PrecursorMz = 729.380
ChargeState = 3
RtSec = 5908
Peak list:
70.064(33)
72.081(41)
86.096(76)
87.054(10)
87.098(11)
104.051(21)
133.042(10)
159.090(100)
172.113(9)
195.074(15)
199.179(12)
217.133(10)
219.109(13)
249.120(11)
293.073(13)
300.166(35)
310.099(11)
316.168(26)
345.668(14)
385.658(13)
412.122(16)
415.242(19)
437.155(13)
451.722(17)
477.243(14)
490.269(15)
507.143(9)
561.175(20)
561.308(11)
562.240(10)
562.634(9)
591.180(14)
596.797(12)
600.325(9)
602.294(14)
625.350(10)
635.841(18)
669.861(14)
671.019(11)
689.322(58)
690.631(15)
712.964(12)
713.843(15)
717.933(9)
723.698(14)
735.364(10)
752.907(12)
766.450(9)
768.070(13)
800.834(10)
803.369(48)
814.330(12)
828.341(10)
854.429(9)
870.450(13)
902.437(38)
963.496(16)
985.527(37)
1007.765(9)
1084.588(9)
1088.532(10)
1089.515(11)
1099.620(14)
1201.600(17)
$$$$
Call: MLAVLETNILWVNPN(deam)C(cam)GLK - fair
Annotated peaks:
70.064 → imm(P)
72.081 → imm(V)
86.096 → imm(L/I)
87.054 → imm(N)
87.098 → imm(L/I) 13C
104.051 → imm(M)
133.042 → imm(C(cam))
159.090 → imm(W)
217.133 → a2
316.168 → b3
415.242 → b4
451.722 → y8^2
477.243 → y4
689.322 → y6
723.698 → prec-NH3^3
803.369 → y7
854.429 → b8-H2O
902.437 → y8
985.527 → b9
1088.532 → y9
1201.600 → y10

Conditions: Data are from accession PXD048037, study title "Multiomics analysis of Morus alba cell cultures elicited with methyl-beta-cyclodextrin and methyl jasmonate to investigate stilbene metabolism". Sample: Morus alba. Sample details: material: suspension culture cells; extract: total protein, phenol extraction, tryptic digest; time: 24 h. Digestion: trypsin. Recorded with CID fragmentation (instrument: 6550 iFunnel Q-TOF LC/MS).